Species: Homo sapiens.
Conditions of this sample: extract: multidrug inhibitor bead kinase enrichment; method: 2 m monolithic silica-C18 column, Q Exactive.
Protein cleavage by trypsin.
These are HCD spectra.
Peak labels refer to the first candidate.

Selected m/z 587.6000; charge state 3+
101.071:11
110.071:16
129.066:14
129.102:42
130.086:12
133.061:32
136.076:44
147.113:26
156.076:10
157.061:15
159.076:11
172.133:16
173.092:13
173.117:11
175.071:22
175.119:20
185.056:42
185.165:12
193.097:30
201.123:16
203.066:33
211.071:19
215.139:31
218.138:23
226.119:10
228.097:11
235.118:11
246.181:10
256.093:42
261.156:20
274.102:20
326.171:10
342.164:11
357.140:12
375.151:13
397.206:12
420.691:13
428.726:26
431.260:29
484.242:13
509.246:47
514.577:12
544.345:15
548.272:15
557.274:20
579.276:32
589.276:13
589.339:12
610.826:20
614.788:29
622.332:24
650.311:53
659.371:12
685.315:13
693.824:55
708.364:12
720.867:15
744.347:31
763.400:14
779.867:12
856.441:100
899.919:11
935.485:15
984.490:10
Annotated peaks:
* 175.119 = y1
* 509.246 = y4
* 622.332 = y5
* 856.441 = y7
* 428.726 = y7++
* 557.274 = y9++
* 614.788 = y10++
* 650.311 = y11++
* 693.824 = y12++
* 744.347 = y13++
* 779.867 = y14++
* 203.066 = b2
* 274.102 = b3
* 375.151 = b4
* 484.242 = y8-NH3++
* 548.272 = y9-H2O++
* 685.315 = y12-NH3++
* 185.056 = b2-H2O
* 256.093 = b3-H2O
* 357.140 = b4-H2O
* 175.071 = a2
* 159.076 = int. SA
* 173.092 = int. AT
* 226.119 = int. QP
* 235.118 = int. PH
* 101.071 = immonium Q
* 110.071 = immonium H
* 136.076 = immonium Y
Shortlist:
1. N[Deamidated]SATSADEQPHIGNYR [99%]
Modifications: deamidation on N1
Molecular formula: C72H109N23O29
Monoisotopic mass: 1759.7762 Da
Error: +1.1 ppm
Intensity explained: 55%
Bonds covered: 10 of 15
Protein: Serine/threonine-protein kinase MARK2 (MARK2, Q7KZI7)
Location: 39-54
Species: Homo sapiens